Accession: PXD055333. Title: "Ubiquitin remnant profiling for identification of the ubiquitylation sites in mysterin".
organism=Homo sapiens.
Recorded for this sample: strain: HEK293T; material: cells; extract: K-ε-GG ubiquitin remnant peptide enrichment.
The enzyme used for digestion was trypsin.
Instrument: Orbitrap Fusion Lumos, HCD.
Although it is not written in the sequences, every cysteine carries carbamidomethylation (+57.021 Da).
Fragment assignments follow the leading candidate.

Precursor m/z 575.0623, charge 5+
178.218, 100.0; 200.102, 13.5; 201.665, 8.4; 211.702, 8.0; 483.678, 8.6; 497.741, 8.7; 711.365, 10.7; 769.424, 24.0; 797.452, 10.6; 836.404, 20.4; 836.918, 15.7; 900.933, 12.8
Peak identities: 711.365 y11²⁺, 836.404 y13²⁺, 900.933 y14²⁺
Candidate: YDYNSGEELESYK[+114.0429]GHFGPIHCVR (60%)